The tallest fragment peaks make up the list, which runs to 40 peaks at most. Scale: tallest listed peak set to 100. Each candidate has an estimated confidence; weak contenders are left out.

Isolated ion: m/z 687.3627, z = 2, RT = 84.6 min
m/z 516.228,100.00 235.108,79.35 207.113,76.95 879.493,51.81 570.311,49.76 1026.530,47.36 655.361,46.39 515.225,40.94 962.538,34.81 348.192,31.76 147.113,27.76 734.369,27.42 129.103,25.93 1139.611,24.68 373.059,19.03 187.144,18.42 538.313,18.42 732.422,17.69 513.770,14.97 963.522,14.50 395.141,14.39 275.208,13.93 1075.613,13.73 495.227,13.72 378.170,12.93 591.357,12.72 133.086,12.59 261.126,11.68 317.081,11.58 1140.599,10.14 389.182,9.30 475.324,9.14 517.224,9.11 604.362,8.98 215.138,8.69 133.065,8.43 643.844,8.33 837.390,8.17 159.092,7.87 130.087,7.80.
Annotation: y1-H2O at 129.103, y1-NH3 at 130.087, y1 at 147.113, a2 at 207.113, b2 at 235.108, int IM(ox) at 261.126, y2 at 275.208, b3 at 348.192, y4 at 475.324, b4 at 495.227, y8++ at 513.770, y9-CH4SO++ at 538.313, y9++ at 570.311, y5 at 604.362, y10++ at 643.844, parent-CH4SO++ at 655.361, y6 at 732.422, y7 at 879.493, y8 at 1026.530, y9-CH4SO at 1075.613, y9 at 1139.611
Leading candidate: SFIM(ox)FQESLKK 99%
Mods: oxidation on M4
Formula: C63H100N14O18S
Backbone bonds with an ion: 9 of 10
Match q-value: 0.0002
Protein: RNA polymerase-associated protein CTR9 (CTR9, P89105)
Order not fixed by the main ion series: S8-L9

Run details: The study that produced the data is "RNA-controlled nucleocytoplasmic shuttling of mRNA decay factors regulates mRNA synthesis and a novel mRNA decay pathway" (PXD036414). Material from Saccharomyces cerevisiae was analysed. The sample: treatment: anti-FLAG pull-down (bait Xrn1-FLAG); extract: SDS-PAGE in-gel tryptic digest. Enzyme: trypsin. Run on Q Exactive, fragmented with HCD.